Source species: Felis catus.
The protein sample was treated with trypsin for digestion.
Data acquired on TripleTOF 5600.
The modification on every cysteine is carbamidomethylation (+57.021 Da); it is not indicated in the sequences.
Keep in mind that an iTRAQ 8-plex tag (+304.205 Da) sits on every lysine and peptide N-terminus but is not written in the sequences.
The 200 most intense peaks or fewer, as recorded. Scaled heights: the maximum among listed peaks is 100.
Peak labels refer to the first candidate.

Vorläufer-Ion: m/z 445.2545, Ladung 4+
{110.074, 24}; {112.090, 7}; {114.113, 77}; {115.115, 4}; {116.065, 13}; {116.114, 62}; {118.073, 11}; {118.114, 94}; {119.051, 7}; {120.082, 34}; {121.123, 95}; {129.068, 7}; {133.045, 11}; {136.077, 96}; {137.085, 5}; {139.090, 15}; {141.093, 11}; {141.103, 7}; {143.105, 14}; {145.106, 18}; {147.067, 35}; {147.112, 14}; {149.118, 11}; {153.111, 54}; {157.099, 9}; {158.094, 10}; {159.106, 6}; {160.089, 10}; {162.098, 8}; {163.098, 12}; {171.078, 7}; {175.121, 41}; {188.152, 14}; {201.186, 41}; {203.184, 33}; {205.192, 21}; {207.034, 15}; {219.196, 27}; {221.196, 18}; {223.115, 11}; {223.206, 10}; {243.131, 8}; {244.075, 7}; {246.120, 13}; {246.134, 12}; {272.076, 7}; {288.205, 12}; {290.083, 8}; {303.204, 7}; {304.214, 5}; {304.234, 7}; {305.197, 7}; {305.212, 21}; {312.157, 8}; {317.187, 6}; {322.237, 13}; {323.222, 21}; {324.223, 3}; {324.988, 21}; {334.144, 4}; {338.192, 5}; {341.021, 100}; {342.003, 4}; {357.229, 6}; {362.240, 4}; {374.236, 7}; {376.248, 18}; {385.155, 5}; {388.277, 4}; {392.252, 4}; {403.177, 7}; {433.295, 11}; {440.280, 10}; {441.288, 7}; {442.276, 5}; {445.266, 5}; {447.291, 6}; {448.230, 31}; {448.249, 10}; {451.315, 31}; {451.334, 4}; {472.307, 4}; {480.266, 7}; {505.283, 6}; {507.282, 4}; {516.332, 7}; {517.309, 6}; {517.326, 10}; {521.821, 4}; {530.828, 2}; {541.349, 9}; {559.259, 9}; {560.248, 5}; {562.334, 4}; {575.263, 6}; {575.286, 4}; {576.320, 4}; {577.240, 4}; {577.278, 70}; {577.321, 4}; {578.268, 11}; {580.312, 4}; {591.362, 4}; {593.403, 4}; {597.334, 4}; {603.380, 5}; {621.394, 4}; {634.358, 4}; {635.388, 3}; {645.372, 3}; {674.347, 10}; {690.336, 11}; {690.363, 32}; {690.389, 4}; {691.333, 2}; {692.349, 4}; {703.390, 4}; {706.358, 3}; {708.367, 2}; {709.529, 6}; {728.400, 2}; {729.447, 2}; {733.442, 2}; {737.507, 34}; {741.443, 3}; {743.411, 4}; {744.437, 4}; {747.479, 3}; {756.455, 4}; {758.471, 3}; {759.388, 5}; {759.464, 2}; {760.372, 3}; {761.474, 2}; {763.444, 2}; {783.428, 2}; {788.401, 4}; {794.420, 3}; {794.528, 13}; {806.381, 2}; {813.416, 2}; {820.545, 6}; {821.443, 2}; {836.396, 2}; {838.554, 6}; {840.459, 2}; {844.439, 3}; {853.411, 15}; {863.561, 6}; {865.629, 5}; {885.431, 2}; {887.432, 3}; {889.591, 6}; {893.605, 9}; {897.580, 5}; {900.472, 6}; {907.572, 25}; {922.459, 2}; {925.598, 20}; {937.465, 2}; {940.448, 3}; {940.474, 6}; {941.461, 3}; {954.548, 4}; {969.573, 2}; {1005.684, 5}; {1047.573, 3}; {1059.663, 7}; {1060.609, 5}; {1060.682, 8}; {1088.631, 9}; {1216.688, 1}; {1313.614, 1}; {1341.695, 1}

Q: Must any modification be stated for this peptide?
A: The answer is no.

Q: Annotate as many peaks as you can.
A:
  136.077 immonium Y
  118.114 tag reporter
  114.113 tag reporter
  577.278 y4
  116.114 tag reporter
  175.121 y1
  737.507 b1
  690.363 y5
  448.230 y3
  907.572 b3-H2O
  305.212 tag ion
  925.598 b3
  853.411 y6
  288.205 y2
  133.045 immonium C(cam)
  158.094 y1-NH3
  559.259 y4-H2O
  820.545 b2-H2O
  940.474 y7
  838.554 b2
  709.529 a1
  560.248 y4-NH3
  115.115 tag reporter
  922.459 y7-H2O
  836.396 y6-NH3

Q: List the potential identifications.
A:
- KTSYLECIR [0.99]

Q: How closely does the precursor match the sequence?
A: We calculate m/z 445.2577, so the error is -7.2 ppm.